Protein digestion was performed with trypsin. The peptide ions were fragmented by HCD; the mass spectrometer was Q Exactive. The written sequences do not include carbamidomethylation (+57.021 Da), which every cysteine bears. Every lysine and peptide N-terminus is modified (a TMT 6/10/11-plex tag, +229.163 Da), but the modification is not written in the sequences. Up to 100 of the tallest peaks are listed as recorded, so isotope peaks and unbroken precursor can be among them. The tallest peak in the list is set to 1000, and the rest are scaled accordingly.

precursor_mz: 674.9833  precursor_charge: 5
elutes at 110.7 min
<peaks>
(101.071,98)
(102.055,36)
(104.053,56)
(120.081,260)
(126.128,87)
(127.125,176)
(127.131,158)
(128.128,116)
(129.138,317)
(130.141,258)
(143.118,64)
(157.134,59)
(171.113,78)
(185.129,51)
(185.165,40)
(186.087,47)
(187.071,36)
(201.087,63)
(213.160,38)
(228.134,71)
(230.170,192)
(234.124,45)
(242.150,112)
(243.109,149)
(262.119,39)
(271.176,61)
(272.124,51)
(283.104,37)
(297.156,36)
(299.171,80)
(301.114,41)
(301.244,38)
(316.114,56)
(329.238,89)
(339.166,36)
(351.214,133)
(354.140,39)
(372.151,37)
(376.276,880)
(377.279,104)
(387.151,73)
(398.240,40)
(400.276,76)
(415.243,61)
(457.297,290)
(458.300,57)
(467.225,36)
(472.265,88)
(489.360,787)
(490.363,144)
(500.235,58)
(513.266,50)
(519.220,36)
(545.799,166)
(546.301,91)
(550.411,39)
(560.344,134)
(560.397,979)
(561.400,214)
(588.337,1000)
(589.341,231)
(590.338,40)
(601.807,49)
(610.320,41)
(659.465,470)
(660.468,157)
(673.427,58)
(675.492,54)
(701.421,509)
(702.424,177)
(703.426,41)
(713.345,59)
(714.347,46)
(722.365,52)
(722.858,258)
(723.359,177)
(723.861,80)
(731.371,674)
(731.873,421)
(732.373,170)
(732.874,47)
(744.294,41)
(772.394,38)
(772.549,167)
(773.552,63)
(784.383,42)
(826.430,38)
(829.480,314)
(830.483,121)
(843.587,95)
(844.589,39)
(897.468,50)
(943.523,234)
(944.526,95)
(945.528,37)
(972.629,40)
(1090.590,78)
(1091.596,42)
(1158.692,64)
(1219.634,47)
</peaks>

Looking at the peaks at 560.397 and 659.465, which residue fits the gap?
The interval measures 99.068 and matches valine (V), residue mass 99.068.

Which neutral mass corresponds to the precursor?
3369.880 Da, the result of (m/z minus 1.00728) times 5.

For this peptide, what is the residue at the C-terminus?
Lysine, i.e. K.

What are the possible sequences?
1. VAGMLQNFEGNAVAAIAGGLVDAEALVALK (0.99)

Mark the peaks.
101.071 [imm(Q)]; 102.055 [imm(E)]; 104.053 [imm(M)]; 120.081 [imm(F)]; 126.128 [tag reporter]; 127.125 [tag reporter]; 127.131 [tag reporter]; 128.128 [tag reporter]; 129.138 [tag reporter]; 130.141 [tag reporter]; 143.118 [int(AV-CO)]; 157.134 [int(AI-CO)]; 171.113 [int(AV)]; 185.129 [int(AI)]; 185.165 [int(LV-CO)]; 186.087 [int(NA)]; 187.071 [int(EG)]; 201.087 [int(AE)]; 213.160 [int(LV)]; 228.134 [int(GGL)]; 230.170 [cleaved tag]; 234.124 [int(NF-CO)]; 242.150 [int(LQ)]; 243.109 [int(QN)]; 262.119 [int(NF)]; 272.124 [int(AEA)]; 283.104 [int(EGN-H2O)]; 299.171 [int(IAGG)]; 301.114 [int(EGN)]; 301.244 [a1]; 316.114 [int(DAE)]; 329.238 [b1]; 372.151 [int(EGNA)]; 376.276 [y1]; 377.279 [y1 isotope]; 387.151 [int(DAEA)]; 400.276 [b2]; 457.297 [b3]; 458.300 [b3 isotope]; 489.360 [y2]; 490.363 [y2 isotope]; 519.220 [int(QNFE)]; 560.344 [a4]; 560.397 [y3]; 561.400 [y3 isotope]; 588.337 [b4]; 589.341 [b4 isotope]; 659.465 [y4]; 660.468 [y4 isotope]; 673.427 [a5]; 701.421 [b5]; 702.424 [b5 isotope]; 703.426 [b5 2nd isotope]; 772.549 [y5]; 773.552 [y5 isotope]; 829.480 [b6]; 830.483 [b6 isotope]; 843.587 [y6]; 844.589 [y6 isotope]; 943.523 [b7]; 944.526 [b7 isotope]; 945.528 [b7 2nd isotope]; 972.629 [y7]; 1090.590 [b8]; 1091.596 [b8 isotope]; 1158.692 [y9]; 1219.634 [b9]